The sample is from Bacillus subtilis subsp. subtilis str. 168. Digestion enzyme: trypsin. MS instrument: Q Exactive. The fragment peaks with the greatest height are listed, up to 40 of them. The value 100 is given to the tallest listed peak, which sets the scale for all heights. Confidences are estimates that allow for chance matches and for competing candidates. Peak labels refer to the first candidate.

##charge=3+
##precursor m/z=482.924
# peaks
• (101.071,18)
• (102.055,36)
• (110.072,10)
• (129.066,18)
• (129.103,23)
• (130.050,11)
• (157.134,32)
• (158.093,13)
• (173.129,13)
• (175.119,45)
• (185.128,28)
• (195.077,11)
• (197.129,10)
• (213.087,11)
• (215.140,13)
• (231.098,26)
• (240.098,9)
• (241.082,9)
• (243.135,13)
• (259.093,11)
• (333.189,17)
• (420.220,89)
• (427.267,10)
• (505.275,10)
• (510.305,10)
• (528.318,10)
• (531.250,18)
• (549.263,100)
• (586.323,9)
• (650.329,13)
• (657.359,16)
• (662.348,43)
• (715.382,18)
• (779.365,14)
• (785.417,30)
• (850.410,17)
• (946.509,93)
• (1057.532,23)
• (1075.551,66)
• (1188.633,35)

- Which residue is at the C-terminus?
  Arginine, written R.

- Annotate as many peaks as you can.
    175.119 y1 +R
  333.189 y3 +SA
  420.220 y4 +S
  549.263 y5 +E
  662.348 y6 +L
  427.267 b4
  528.318 b5 +T
  657.359 b6 +E
  785.417 b7 +Q
  158.093 y1-17
  531.250 y5-18
  510.305 b5-18
  505.275 b9-18^2
  197.129 int(LT-18)
  213.087 int(TE-18)
  215.140 int(LT)
  231.098 int(TE)
  243.135 int(LE)
  101.071 immonium Q
  102.055 immonium E

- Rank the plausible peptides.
  KQGLTEQLESSAR, probability 99%

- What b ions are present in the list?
  b4, b5, b6 and b7.

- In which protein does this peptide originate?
  Uncharacterized protein YydD (yydD, Q45598), residues 349 to 361.

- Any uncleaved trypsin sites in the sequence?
  Yes, 1; the enzyme did not cut after K1.

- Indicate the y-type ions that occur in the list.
  y1, y3, y4, y5 and y6.